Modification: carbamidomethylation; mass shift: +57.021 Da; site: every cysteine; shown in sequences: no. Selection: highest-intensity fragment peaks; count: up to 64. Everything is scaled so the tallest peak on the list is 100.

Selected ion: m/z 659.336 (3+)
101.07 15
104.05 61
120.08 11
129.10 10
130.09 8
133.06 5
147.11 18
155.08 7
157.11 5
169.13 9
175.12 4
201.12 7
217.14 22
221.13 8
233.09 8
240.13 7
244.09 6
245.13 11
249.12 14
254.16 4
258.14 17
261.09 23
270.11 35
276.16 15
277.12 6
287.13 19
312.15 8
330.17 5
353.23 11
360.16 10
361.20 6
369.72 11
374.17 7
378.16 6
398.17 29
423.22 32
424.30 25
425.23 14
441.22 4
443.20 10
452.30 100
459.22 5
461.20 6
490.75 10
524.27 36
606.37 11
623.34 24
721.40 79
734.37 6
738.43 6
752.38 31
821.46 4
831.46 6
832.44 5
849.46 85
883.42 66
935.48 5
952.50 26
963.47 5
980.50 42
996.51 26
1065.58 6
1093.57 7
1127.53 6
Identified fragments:
147.11: y1 +K
276.16: y2 +E
423.22: y3 +F
524.27: y4 +T
623.34: y5 +V
752.38: y6 +E
883.42: y7 +M
996.51: y8 +I
254.16: b2 +RP
353.23: b3 +V
452.30: b4 +V
606.37: b6 +PG
721.40: b7 +D
361.20: b7 2+
849.46: b8 +Q
425.23: b8 2+
980.50: b9 +M
490.75: b9 2+
1093.57: b10 +I
129.10: y1-H2O
130.09: y1-NH3
258.14: y2-H2O
734.37: y6-H2O
832.44: b8-NH3
963.47: b9-NH3
424.30: a4
821.46: a8
952.50: a9
1065.58: a10
155.08: internal PG
201.12: internal VT
217.14: internal MI-CO
221.13: internal TF-CO
233.09: internal ME-CO
244.09: internal DQ
245.13: internal MI
249.12: internal TF
261.09: internal ME
270.11: internal PGD
277.12: internal FE
360.16: internal MEV
374.17: internal IME
378.16: internal TFE
398.17: internal PGDQ
461.20: internal MEVT
101.07: imm(Q)
104.05: imm(M)
120.08: imm(F)
Peptide: RPVVPGDQMIMEVTFEK
Conf.: 0.99
Mods: none; Molecular formula: C87H142N22O26S2; Theoretical neutral mass: 1974.9907 Da; Matched intensity: 90%; Precursor neutral mass: 1974.986 Da; Stretches of unproven order: R1-P2, P5-G6

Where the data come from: Proteins were proteolysed with trypsin. Instrument = Q Exactive HF; fragmentation = HCD.